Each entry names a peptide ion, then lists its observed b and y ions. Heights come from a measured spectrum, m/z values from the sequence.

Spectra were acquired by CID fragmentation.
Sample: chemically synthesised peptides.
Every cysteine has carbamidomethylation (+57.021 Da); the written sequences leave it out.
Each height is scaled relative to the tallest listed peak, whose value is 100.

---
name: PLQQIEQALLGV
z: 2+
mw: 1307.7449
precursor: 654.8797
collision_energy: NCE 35
masses: [288.192,401.276,472.313,580.345,600.372,709.388,729.414,837.446,908.484,1021.568,1134.652,1191.673]
heights: [20.0,8.0,8.0,40.0,16.0,16.0,36.0,12.0,36.0,100.0,8.0,4.0]
ann: ["y3","y4","y5","b5","y6","b6","y7","b7","b8","b9","b10","b11"]

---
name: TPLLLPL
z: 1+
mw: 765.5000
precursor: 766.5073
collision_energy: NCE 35
masses: [229.155,312.192,342.239,425.276,538.360,635.413]
heights: [1.0,4.0,3.0,12.0,100.0,2.0]
ann: ["y2","b3","y3","b4","b5","b6"]

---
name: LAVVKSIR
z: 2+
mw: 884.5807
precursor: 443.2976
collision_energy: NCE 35
masses: [175.119,185.128,252.169,284.197,288.203,301.703,351.237,356.242,375.235,383.265,386.756,503.330,511.360,602.398,701.467,711.476,772.504]
heights: [3.0,23.0,3.0,28.0,3.0,9.0,100.0,3.0,33.0,10.0,45.0,54.0,1.0,59.0,26.0,2.0,2.0]
ann: ["y1","b2","y4++","b3","y2","y5++","y6++","b7++","y3","b4","y7++","y4","b5","y5","y6","b7","y7"]

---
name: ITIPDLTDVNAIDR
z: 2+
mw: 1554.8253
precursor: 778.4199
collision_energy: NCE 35
masses: [403.230,474.267,588.310,614.812,653.387,671.354,687.378,802.405,869.461,903.453,1016.537,1131.564,1228.617,1341.701]
heights: [1.0,1.0,6.0,100.0,2.0,31.0,4.0,6.0,1.0,12.0,4.0,2.0,56.0,2.0]
ann: ["y3","y4","y5","y11++","b6","y12++","y6","y7","b8","y8","y9","y10","y11","y12"]

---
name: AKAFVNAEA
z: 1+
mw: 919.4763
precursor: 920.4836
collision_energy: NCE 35
masses: [404.178,418.245,503.246,517.313,631.356,650.314,702.393,721.352,831.436,849.446]
heights: [3.0,6.0,15.0,29.0,15.0,6.0,41.0,6.0,100.0,7.0]
ann: ["y4","b4","y5","b5","b6","y6","b7","y7","b8","y8"]

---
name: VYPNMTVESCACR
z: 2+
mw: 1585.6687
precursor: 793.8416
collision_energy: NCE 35
masses: [406.187,566.217,605.275,653.249,662.776,706.323,744.307,782.292,805.391,881.360,934.434,982.408,1113.449,1324.544]
heights: [1.0,2.0,2.0,8.0,100.0,2.0,4.0,7.0,1.0,3.0,2.0,4.0,2.0,5.0]
ann: ["y3","y4","b5","y5","y11++","b6","y12++","y6","b7","y7","b8","y8","y9","y11"]